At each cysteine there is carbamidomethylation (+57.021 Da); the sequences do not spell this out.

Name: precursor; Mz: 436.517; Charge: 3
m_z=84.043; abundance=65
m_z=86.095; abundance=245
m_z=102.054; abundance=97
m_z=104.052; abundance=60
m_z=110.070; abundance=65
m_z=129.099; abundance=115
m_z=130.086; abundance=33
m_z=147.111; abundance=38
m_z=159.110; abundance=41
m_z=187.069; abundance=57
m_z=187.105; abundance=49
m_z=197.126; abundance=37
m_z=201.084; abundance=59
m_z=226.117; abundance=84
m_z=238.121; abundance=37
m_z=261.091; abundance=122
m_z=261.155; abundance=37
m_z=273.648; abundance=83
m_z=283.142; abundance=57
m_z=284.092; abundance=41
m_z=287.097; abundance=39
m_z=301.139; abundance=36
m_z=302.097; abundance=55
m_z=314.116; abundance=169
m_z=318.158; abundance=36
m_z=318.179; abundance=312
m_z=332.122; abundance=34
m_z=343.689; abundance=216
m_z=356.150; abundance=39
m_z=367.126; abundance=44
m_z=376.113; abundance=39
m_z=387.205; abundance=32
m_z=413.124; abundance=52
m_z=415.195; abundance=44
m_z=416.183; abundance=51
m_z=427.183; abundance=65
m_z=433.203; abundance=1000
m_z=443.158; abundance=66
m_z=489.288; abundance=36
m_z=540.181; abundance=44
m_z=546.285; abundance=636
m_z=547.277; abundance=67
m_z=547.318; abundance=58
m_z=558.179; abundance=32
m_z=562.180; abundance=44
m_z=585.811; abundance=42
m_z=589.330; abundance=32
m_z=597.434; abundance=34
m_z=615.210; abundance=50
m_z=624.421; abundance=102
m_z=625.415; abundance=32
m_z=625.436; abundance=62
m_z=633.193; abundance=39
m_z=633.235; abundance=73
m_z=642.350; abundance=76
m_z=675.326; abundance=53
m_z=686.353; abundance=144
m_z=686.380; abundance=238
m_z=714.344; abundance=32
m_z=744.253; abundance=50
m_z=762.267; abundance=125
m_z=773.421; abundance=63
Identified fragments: 147.111 -> y1, 261.155 -> y2, 318.179 -> y3, 433.203 -> y4, 546.285 -> y5, 273.648 -> y5++, 675.326 -> y6, 201.084 -> b2, 332.122 -> b3, 762.267 -> b7, 130.086 -> y1-NH3, 415.195 -> y4-H2O, 416.183 -> y4-NH3, 714.344 -> y7-H2O, 314.116 -> b3-H2O, 443.158 -> b4-H2O, 558.179 -> b5-H2O, 615.210 -> b6-H2O, 744.253 -> b7-H2O, 102.054 -> a1, 187.069 -> internal GE, 261.091 -> internal ME, 287.097 -> internal DGN, 302.097 -> internal EDG, 376.113 -> internal MED, 86.095 -> immonium L/I, 104.052 -> immonium M
Best hit: EAMEDGEIDGNK (near certain)
Mods: none
Monoisotopic mass: 1306.5347 Da
Explained intensity: 61%
Bond coverage: 8 of 11
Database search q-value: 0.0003
Protein match: Nucleolin (NCL, P19338)
Neutral mass: 1306.529 Da
Residues whose order the peaks leave open: E1-A2, E4-G6

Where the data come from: The material is from Homo sapiens. Tryptic peptides from 4 µg cell lysate, injected onto 2 m monolithic silica C18 capillary column (100 µm i.d.), 8 h gradient at 500 nL/min, TripleTOF 5600. Conditions of this sample: material: induced pluripotent stem cells; strain: 32R1-P32. Digestion: trypsin. Tandem mass spectra were obtained on TripleTOF 5600.